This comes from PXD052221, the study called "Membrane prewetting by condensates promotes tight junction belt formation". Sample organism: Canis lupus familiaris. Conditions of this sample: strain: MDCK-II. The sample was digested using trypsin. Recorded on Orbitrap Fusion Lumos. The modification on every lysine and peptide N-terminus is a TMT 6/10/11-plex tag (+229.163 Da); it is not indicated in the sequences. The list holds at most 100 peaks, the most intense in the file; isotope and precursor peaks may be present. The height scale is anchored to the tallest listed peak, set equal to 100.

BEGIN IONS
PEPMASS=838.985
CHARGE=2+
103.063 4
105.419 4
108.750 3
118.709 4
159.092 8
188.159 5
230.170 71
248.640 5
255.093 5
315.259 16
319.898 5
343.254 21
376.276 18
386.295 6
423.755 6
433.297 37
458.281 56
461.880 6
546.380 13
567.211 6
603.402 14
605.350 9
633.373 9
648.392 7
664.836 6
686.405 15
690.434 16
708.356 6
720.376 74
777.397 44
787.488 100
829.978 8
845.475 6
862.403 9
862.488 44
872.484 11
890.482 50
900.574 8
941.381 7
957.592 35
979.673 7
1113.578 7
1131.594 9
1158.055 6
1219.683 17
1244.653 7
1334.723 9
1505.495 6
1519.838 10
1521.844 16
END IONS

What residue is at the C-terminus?
Residue: lysine (K).

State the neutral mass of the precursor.
Computed: 1675.955 Da. Method: (m/z − 1.00728) × 2.

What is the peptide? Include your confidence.
LDFDGLPSGIGK - 0.99

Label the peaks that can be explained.
cleaved tag at 230.17, a1 at 315.26, b1 at 343.25, y1 at 376.28, y2 at 433.30, b2 at 458.28, y3 at 546.38, y4 at 603.40, b3 at 605.35, y5 at 690.43, b4 at 720.38, b5 at 777.40, y6 at 787.49, parent-H2O++ at 829.98, a6 at 862.49, b6 at 890.48, y7 at 900.57, y8 at 957.59, b9-H2O at 1113.58, b9 at 1131.59, y10 at 1219.68, y11 at 1334.72

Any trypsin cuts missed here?
The peptide contains none.

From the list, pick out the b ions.
b1, b2, b3, b4, b5, b6 and b9.

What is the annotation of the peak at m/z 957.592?
m/z 957.592: y8, the last 8 residues (GLPSGIGK), charge 1+.

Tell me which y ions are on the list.
y1, y2, y3, y4, y5, y6, y7, y8, y10 and y11.